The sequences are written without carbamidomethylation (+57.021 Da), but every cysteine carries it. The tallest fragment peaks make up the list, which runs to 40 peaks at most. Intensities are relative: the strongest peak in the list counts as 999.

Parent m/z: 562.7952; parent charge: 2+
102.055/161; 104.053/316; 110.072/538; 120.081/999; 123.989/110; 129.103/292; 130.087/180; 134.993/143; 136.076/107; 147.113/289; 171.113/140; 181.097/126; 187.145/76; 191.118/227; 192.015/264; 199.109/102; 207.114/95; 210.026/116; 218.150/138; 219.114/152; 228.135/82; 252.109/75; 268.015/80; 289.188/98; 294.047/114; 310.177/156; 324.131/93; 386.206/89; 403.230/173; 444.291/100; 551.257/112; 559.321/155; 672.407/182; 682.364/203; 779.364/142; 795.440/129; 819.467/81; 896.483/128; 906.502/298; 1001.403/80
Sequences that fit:
* MPTIAAMVYK (confidence 0.99)
Mods: none
Chemical formula: C51H85N11O13S2
Theoretical neutral mass: 1123.5770 Da
Mass error: -1.0 ppm
Matched intensity: 25%
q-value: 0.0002
Order not shown by the fragments: M1-P2, A5-V8
Fragment matches:
| m/z | ion |
|---|---|
| 104.053 | imm M |
| 129.103 | y(1)-H2O |
| 147.113 | y(1) |
| 682.364 | y(6) |
| 130.087 | y(1)-NH3 |
| 310.177 | y(2) |
| 795.440 | y(7) |
| 896.483 | y(8) |
| 136.076 | imm Y |

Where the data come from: Protease used: trypsin. Data were collected on Orbitrap Fusion. Peaks come from MaxQuant's processed lists, in which most multiply charged fragments are given as 1+.